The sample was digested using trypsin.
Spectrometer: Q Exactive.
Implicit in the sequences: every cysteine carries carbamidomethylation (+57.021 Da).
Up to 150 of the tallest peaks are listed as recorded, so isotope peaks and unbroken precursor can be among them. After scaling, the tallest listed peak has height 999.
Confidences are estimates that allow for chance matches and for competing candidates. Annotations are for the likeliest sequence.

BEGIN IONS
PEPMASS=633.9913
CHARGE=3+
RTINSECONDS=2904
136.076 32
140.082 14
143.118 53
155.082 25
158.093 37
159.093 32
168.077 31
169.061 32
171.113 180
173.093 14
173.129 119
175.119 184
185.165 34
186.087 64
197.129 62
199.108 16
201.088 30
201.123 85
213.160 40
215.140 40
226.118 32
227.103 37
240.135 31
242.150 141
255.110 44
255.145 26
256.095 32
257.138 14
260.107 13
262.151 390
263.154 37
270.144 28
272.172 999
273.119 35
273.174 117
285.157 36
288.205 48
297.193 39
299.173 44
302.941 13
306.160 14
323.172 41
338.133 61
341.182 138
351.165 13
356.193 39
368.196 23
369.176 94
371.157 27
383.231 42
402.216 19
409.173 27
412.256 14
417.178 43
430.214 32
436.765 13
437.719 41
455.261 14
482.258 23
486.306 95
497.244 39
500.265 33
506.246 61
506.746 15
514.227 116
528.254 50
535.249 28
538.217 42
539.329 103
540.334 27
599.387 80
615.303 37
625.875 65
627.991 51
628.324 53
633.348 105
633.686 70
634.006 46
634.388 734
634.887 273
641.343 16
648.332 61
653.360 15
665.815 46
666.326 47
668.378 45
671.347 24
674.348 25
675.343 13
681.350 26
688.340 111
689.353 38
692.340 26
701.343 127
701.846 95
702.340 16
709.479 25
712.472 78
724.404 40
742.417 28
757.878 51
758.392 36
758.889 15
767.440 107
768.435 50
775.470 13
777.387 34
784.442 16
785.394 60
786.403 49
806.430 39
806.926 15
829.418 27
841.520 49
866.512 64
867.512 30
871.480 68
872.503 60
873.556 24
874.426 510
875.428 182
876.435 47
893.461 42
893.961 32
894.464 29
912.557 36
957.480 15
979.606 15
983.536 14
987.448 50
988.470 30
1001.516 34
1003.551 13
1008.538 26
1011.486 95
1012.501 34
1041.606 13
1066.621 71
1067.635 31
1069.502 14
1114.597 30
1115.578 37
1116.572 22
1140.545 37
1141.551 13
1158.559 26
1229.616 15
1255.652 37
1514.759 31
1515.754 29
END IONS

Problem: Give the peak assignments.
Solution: 158.093 = a(2)+; 168.077 = b(2)-H2O+; 169.061 = b(2)-NH3+; 175.119 = y(1)+; 186.087 = b(2)+; 255.110 = b(3)-H2O+; 256.095 = b(3)-NH3+; 262.151 = y(2)+; 263.154 = y(2)+ 13C; 273.119 = b(3)+; 368.196 = b(4)-H2O+; 369.176 = b(4)-NH3+; 417.178 = y(4)-NH3+; 437.719 = y(8)++; 482.258 = b(5)-NH3+; 497.244 = y(9)-H2O++; 506.246 = y(9)++; 506.746 = y(9)++ 13C; 535.249 = y(5)+; 615.303 = y(11)++; 627.991 = precursor-H2O+++; 628.324 = precursor-H2O+++ 13C; 648.332 = y(6)+; 653.360 = b(7)-H2O+; 692.340 = y(13)-H2O++; 701.343 = y(13)++; 701.846 = y(13)++ 13C; 724.404 = b(8)-H2O+; 742.417 = b(8)+; 757.878 = y(14)++; 874.426 = y(8)+; 875.428 = y(8)+ 13C; 876.435 = y(8)+ 13C2; 1011.486 = y(9)+; 1140.545 = y(10)-H2O+; 1141.551 = y(10)-H2O+ 13C; 1158.559 = y(10)+; 1514.759 = y(14)+; 1515.754 = y(14)+ 13C

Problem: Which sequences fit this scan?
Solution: QGSLLATAFHPELTGDSR, 99%
Probable co-eluting peptide: LGAMGLQLKDSPPGFDPR (3+, m/z 633.66): 171.113 = b(2)+; 242.150 = b(3)+; 272.172 = y(2)+; 430.214 = b(5)+; 688.340 = y(6)+; 784.442 = b(8)+; 785.394 = y(7)+; 987.448 = y(9)+; 1114.597 = b(11)+